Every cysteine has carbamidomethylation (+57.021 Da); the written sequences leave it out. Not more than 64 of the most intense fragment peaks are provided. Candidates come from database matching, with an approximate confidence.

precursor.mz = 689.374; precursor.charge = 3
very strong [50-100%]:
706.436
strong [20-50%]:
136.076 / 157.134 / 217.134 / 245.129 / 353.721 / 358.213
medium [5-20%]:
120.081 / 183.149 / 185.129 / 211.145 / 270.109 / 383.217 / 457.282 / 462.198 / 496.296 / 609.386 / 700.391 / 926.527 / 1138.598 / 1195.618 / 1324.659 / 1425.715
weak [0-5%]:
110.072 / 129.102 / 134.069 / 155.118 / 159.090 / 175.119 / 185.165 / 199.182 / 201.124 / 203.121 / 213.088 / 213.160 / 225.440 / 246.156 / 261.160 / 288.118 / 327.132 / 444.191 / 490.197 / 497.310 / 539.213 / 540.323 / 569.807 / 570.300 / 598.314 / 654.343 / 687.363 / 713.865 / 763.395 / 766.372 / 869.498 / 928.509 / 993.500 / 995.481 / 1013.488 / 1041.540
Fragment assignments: y1 (175.119); y2 (246.156); y3 (383.217); y4 (496.296); y5 (609.386); y6 (706.436); y6^2 (353.721); y7 (869.498); y8 (926.527); y9 (1041.540); y10 (1138.598); y10^2 (569.807); y11 (1195.618); y11^2 (598.314); y12 (1324.659); y13 (1425.715); b2 (185.129); b9 (928.509); a2 (157.134); LP-CO internal (183.149); LV-CO internal (185.165); VT internal (201.124); LP internal (211.145); PD internal (213.088); LV internal (213.160); PF-CO internal (217.134); PF internal (245.129); FL internal (261.160); GPD internal (270.109); TEG internal (288.118); GPDG internal (327.132); LPF internal (358.213); PFLV internal (457.282); imm H (110.072); imm F (120.081); imm Y (136.076)
Interpretation: ALPFLVTEGPDGYPLIHAR
Assignment confidence: 0.99
Chemical formula: C97H148N24O26; Backbone bonds with an ion: 14 of 18; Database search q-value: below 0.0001; Protein match: Uncharacterized protein (LOC101265903, A0A3Q7J9R5); Measured neutral mass: 2065.100 Da; Order not fixed by the main ion series: A1-L2, P3-V6

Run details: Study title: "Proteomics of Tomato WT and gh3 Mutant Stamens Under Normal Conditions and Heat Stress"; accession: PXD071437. Material from Solanum lycopersicum was analysed. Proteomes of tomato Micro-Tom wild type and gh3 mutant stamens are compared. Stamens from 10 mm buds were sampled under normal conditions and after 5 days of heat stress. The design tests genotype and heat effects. Sample details: strain: Micro-Tom; material: stamens from 10 mm floral buds. The digest was prepared with trypsin. Data acquired on Q Exactive.